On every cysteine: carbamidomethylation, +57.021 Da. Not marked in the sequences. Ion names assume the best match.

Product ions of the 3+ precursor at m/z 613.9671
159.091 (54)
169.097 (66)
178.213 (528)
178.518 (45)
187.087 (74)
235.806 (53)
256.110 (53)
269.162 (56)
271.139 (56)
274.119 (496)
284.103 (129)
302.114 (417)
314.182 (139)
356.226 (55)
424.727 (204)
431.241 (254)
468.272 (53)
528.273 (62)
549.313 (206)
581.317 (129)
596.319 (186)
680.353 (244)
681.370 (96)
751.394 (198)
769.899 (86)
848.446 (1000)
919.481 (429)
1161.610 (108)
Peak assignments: 549.313: y4; 680.353: y5 +M; 751.394: y6 +A; 848.446: y7 +P; 424.727: y7++; 919.481: y8 +A; 1161.610: y9 +K[GG]; 581.317: y9++; 769.899: y12++ +YDV; 302.114: b2 +DW; 284.103: b2-H2O; 274.119: a2; 169.097: int. AP; 314.182: int. K[GG]A; 159.091: imm(W)
Best match: DWYDVK[GG]APAMFNIR (confidence 99%)
Mods: a diglycine remnant of ubiquitin on K6; Precursor error: +1.1 ppm; Cleavages seen: 7 of 13; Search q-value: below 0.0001; Neutral mass: 1838.879 Da; Stretches of unproven order: D1-W2, Y3-V5, F11-R14

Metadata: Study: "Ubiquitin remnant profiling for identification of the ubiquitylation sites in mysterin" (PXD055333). The sample comes from Homo sapiens. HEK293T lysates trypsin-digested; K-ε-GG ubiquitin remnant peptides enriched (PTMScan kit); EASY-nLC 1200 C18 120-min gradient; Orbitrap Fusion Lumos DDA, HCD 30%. Digestion of the proteins employed trypsin. The mass spectrometer used was Orbitrap Fusion Lumos, with HCD as the fragmentation method.